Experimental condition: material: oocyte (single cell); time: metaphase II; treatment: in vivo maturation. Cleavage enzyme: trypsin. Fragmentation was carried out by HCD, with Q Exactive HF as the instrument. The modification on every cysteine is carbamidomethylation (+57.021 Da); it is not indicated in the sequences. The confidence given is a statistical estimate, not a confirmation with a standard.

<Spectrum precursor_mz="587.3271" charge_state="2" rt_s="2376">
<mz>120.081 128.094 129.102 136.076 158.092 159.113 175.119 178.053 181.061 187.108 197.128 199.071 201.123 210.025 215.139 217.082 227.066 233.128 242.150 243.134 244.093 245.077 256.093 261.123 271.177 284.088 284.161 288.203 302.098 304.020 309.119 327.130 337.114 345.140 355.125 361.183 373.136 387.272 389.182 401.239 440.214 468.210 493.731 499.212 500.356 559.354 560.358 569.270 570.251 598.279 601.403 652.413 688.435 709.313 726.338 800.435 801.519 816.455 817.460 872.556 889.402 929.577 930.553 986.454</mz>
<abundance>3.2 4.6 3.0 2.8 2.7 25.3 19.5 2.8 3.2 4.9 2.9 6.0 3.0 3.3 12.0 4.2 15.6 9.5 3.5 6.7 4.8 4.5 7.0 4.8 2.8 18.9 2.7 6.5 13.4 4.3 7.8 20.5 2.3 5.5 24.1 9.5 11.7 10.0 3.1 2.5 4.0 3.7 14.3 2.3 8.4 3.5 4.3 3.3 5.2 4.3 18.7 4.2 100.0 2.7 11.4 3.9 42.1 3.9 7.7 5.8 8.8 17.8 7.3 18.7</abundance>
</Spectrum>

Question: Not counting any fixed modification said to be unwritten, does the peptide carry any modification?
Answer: The answer is no.

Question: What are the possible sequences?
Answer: {"EDGAISTIVLR": "almost certain"}

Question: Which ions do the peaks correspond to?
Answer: 158.092 is y1-NH3, 175.119 is y1, 197.128 is int(TI-H2O), 201.123 is int(IS), 215.139 is int(TI), 217.082 is a2, 227.066 is b2-H2O, 242.150 is int(GAI), 244.093 is int(DGA), 245.077 is b2, 271.177 is y2-NH3, 284.088 is b3-H2O, 288.203 is y2, 302.098 is b3, 345.140 is a4, 355.125 is b4-H2O, 373.136 is b4, 387.272 is y3, 401.239 is int(STIV), 468.210 is b5-H2O, 500.356 is y4, 601.403 is y5, 688.435 is y6, 801.519 is y7, 872.556 is y8, 929.577 is y9

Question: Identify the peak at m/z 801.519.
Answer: Ion y7 is the peak at m/z 801.519: the last 7 residues (ISTIVLR), charge 1+.